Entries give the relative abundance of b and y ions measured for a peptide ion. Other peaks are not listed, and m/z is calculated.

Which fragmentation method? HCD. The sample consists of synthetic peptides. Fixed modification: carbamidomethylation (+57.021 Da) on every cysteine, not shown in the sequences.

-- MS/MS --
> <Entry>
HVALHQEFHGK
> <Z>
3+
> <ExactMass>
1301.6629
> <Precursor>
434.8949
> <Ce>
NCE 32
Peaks
421.256 / 100 b4;
237.135 / 81 b2;
204.134 / 71 y2;
308.172 / 58 b3;
341.193 / 46 y3;
441.714 / 44 y7^2+;
408.212 / 42 b7^2+;
617.304 / 30 y5;
745.363 / 30 y6;
343.690 / 27 b6^2+;
488.262 / 27 y4;
558.315 / 27 b5;
279.661 / 22 b5^2+;
147.113 / 21 y1;
533.775 / 16 y9^2+;
481.746 / 13 b8^2+;
962.484 / 13 b8;
583.309 / 12 y10^2+;
882.422 / 11 y7;
498.257 / 10 y8^2+;
815.416 / 10 b7;
578.786 / 4 b10^2+;
686.373 / 3 b6;
995.506 / 3 y8;
244.634 / 2 y4^2+;
373.185 / 2 y6^2+;
550.275 / 2 b9^2+

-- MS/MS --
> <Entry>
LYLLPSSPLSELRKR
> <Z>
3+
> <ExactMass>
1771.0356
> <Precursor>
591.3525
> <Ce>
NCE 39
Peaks
635.367 / 100 y11^2+;
277.155 / 79 b2;
175.119 / 22 y1;
691.909 / 16 y12^2+;
499.809 / 15 y8^2+;
390.239 / 14 b3;
748.451 / 13 y13^2+;
586.841 / 12 y10^2+;
543.325 / 11 y9^2+;
998.611 / 5 y8;
303.214 / 4 y2;
572.399 / 4 y4;
788.474 / 4 y6;
1172.675 / 3 y10;
1269.727 / 3 y11;
829.983 / 2 y14^2+;
1085.643 / 2 y9;
286.703 / 1 y4^2+;
901.558 / 1 y7

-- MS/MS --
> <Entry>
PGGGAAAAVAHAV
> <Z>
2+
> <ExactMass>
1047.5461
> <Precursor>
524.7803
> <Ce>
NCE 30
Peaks
430.722 / 100 b11^2+;
466.241 / 67 b12^2+;
951.501 / 46 y12;
340.162 / 44 b5;
638.362 / 38 y7;
326.182 / 33 y3;
709.399 / 33 y8;
723.378 / 33 b10;
397.219 / 31 y4;
118.086 / 29 y1;
567.325 / 29 y6;
894.479 / 29 y11;
411.199 / 27 b6;
652.341 / 27 b9;
155.081 / 23 b2;
212.103 / 23 b3;
189.123 / 21 y2;
269.124 / 21 b4;
860.437 / 15 b11;
496.288 / 12 y5;
553.273 / 12 b8

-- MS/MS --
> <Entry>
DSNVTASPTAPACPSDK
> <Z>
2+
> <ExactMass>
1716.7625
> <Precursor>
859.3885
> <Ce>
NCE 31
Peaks
1043.483 / 100 y10;
774.345 / 85 y7;
1130.515 / 50 y11;
317.109 / 47 b3;
446.225 / 41 y4;
1302.599 / 41 y13;
416.178 / 29 b4;
1201.552 / 26 y12;
845.382 / 21 y8;
606.255 / 15 y5;
675.294 / 15 b7;
517.225 / 12 b5;
588.262 / 12 b6;
147.113 / 9 y1;
262.140 / 9 y2;
522.245 / 6 y10^2+

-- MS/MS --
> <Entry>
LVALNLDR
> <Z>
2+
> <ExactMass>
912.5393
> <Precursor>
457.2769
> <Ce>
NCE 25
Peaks
701.394 / 100 y6;
213.160 / 35 b2;
517.273 / 16 y4;
630.357 / 16 y5;
284.197 / 11 b3;
800.462 / 7 y7;
175.119 / 4 y1;
403.230 / 3 y3;
290.146 / 2 y2;
351.201 / 2 y6^2+;
400.735 / 2 y7^2+

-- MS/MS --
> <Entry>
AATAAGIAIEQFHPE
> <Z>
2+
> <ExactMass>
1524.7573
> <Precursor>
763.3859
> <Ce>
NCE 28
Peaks
970.463 / 100 y8;
1140.568 / 67 y10;
899.426 / 41 y7;
786.342 / 37 y6;
315.166 / 31 b4;
443.225 / 29 b6;
1211.605 / 29 y11;
244.129 / 27 b3;
382.172 / 23 y3;
386.203 / 21 b5;
556.309 / 19 b7;
1083.547 / 19 y9;
245.113 / 16 y2;
627.346 / 16 b8;
657.299 / 14 y5;
529.241 / 10 y4;
143.081 / 7 b2;
1282.643 / 7 y12;
740.430 / 3 b9;
148.060 / 2 y1;
606.306 / 2 y11^2+;
692.349 / 2 y13^2+;
869.473 / 2 b10;
1281.659 / 2 b13;
641.825 / 1 y12^2+;
1383.690 / 1 y13

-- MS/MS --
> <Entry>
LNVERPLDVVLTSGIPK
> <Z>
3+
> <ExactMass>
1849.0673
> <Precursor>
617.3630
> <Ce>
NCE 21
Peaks
811.977 / 100 y15^2+;
715.435 / 91 y7;
602.351 / 81 y6;
518.793 / 77 b9^2+;
568.327 / 74 b10^2+;
244.166 / 60 y2;
228.134 / 48 b2;
762.443 / 43 y14^2+;
624.869 / 32 b11^2+;
803.962 / 30 b15^2+;
814.503 / 26 y8;
1036.579 / 26 b9;
501.303 / 24 y5;
868.999 / 24 y16^2+;
469.259 / 18 b8^2+;
675.393 / 17 b12^2+;
358.221 / 16 y7^2+;
1135.647 / 15 b10;
407.755 / 13 y8^2+;
414.271 / 12 y4;
937.510 / 11 b8;
327.203 / 10 b3;
747.420 / 10 b14^2+;
612.346 / 6 b5;
697.922 / 6 y13^2+;
457.289 / 4 y9^2+;
913.572 / 4 y9;
357.250 / 3 y3;
147.113 / 2 y1;
301.679 / 2 y6^2+;
411.745 / 2 b7^2+;
456.245 / 2 b4;
619.871 / 2 y12^2+;
718.909 / 2 b13^2+;
822.483 / 2 b7;
1028.599 / 2 y10;
852.488 / 1 b16^2+;
1248.731 / 1 b11